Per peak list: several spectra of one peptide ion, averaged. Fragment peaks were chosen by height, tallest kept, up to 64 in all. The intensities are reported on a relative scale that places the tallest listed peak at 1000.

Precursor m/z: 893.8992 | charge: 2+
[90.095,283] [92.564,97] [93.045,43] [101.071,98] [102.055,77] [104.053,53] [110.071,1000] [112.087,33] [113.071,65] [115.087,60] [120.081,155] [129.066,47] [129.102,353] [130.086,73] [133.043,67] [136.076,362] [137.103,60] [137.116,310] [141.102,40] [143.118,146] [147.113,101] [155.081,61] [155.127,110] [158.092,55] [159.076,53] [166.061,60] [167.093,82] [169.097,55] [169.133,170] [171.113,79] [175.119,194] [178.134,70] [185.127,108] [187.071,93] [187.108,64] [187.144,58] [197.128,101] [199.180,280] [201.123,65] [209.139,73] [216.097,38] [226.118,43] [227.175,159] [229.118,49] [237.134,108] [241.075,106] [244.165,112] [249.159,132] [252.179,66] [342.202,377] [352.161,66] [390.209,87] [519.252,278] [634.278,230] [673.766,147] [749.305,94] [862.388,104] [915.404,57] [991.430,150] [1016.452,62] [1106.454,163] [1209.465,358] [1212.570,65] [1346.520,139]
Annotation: 110.071 imm H; 342.202 b3; 1209.465 y10; 199.180 a2; 519.252 y4; 634.278 y5; 175.119 y1; 1106.454 y9; 227.175 b2; 991.430 y8; 673.766 y11++; 1346.520 y11; 237.134 internal VH; 241.075 internal HC; 862.388 y7; 101.071 imm Q; 749.305 y6; 390.209 y3; 102.055 imm E; 209.139 internal VH-CO; 352.161 internal DVH; 201.123 internal ID-CO; 158.092 y1-NH3; 229.118 internal ID; 216.097 internal QS; 112.087 imm R-NH3
Possible identities: {"LIDVHCDEIDDEQSR": 0.99}
Elemental formula: C72H115N21O30S
Calculated monoisotopic mass: 1785.7839 Da
Species: Escherichia coli
Order not fixed by the main ion series: Q13-S14

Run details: The sample was sourced from Escherichia coli. For these spectra the fragmentation method was HCD.